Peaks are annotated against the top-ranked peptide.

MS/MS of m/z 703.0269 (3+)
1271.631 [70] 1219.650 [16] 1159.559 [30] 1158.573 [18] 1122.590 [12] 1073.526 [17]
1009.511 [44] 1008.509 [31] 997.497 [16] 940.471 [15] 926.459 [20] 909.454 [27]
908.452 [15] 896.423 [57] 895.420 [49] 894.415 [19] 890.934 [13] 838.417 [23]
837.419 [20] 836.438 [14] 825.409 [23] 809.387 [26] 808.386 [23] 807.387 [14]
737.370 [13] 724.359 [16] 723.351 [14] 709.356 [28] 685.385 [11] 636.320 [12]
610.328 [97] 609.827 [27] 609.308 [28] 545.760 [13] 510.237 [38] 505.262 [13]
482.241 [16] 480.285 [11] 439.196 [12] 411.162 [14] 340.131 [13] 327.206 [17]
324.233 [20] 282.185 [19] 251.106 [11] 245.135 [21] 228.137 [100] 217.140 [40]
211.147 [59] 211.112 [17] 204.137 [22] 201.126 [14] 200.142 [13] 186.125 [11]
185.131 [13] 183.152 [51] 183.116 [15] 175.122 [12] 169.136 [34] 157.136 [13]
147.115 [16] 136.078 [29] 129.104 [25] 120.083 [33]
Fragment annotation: {"F immonium": 120.083, "y1-H2O": 129.104, "Y immonium": 136.078, "y1": 147.115, "y2-H2O": 186.125, "a2": 200.142, "y2": 204.137, "b2-NH3": 211.112, "b2": 228.137, "b3": 327.206, "int. SDH": 340.131, "int. SDHV": 439.196, "y4": 480.285, "y11^2": 636.320, "y6": 724.359, "b7": 737.370, "y7-NH3": 808.386, "y7": 825.409, "b8": 836.438, "y16^2": 890.934, "y8-H2O": 908.452, "y8": 926.459, "y17^2": 940.471, "y18^2": 997.497, "y9": 1073.526, "y11": 1271.631}
Suggested sequence: INVASDHVPTFTTEDYLGK
Reliability: very strong
Formula: C94H143N23O32
Theoretical neutral mass: 2106.0269 Da
Precursor error: +15.1 ppm
Matched intensity: 37%
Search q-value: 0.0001
Protein: Phage tail family protein (RAK27_06030, A0AAW9K114)
Residues: 116-134
Stretches of unproven order: A4-H7, P9-T10, E14-D15, Y16-L17

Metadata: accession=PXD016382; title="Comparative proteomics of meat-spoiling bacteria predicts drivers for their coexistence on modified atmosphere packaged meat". Experimental condition: material: bacterial cells; medium: meat simulation medium; time: exponential growth phase. Enzyme used for proteolysis: trypsin. Acquisition details: instrument Q Exactive HF-X, fragmentation HCD.